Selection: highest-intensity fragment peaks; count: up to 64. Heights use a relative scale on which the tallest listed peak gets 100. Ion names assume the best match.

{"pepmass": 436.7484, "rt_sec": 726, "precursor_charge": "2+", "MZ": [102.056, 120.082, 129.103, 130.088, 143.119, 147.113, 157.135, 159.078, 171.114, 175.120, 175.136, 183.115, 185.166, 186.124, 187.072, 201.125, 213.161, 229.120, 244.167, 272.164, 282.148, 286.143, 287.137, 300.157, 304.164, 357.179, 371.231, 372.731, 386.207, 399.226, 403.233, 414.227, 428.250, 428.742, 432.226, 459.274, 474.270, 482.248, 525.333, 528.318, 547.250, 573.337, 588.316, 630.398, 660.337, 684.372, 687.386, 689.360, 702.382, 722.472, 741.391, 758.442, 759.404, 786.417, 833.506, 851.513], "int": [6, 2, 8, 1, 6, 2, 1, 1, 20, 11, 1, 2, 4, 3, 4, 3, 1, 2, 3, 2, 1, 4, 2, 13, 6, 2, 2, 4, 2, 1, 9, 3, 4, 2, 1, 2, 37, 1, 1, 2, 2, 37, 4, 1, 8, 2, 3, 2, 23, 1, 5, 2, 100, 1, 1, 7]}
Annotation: imm(E) at 102.06, a(2) at 143.12, b(2) at 171.11, y(1) at 175.12, internal EV-CO at 201.13, internal EV at 229.12, a(3) at 272.16, b(3)-H2O at 282.15, y(2)-NH3 at 287.14, b(3) at 300.16, y(2) at 304.16, internal GEVA at 357.18, a(4) at 371.23, y(3)-NH3 at 386.21, b(4) at 399.23, y(3) at 403.23, y(4) at 474.27, y(5) at 573.34, y(6)-H2O at 684.37, y(6) at 702.38, y(7)-H2O at 741.39, y(7) at 759.40
Peptide call: IGEVAVER, confident, 99%
Calculated monoisotopic mass: 871.4763 Da | Cleavages seen: 7 of 7 | Neutral mass: 871.482 Da
Likely also present: ADVENLGR (2+, m/z 437.23): b(2) at 187.07, b(3) at 286.14, y(4) at 459.27, y(5) at 588.32, y(6) at 687.39

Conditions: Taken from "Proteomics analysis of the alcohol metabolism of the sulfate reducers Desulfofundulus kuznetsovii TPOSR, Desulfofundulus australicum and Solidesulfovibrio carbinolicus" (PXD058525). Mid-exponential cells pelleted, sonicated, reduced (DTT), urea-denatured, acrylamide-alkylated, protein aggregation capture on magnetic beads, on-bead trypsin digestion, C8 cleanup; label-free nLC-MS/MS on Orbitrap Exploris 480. Recorded for this sample: material: cells; genotype: wild type; treatment: electron donor: ethanol; dose: 20 mM; medium: sulfate basal medium with cobalt and vitamin B12; time: mid-exponential phase. Digest: trypsin. Tandem mass spectra were obtained on Orbitrap Exploris 480 by means of HCD fragmentation.